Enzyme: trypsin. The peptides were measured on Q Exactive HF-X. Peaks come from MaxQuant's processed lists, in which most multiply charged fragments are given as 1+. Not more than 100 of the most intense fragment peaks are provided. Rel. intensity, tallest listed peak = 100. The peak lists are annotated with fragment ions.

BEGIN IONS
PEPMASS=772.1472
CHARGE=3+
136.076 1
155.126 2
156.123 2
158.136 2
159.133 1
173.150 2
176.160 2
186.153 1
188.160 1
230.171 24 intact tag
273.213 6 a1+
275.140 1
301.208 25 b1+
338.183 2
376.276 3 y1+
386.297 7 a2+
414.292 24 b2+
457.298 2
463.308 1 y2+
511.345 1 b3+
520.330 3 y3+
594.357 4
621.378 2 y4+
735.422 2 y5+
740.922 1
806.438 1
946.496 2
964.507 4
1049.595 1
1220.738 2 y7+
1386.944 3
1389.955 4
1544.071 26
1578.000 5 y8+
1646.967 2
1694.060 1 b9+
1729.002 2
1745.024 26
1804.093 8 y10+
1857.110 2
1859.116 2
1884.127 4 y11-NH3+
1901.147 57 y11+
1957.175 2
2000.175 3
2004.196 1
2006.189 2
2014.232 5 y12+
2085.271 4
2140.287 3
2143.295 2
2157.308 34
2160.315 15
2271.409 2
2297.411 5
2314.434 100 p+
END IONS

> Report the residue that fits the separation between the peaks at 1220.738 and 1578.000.
The gap amounts to 357.262; the matching residue is lysine (K) with a TMT 6/10/11-plex tag at residue mass 357.258.

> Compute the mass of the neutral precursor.
2313.420 Da, the result of (m/z minus 1.00728) times 3.

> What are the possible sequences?
1) [+229.1629]-ALPPEK[+229.1629]K[+229.1629]QNTGSK[+229.1629] | very high, 99%

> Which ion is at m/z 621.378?
m/z 621.378 is y4+: the last 4 residues (TGSK), charge 1+.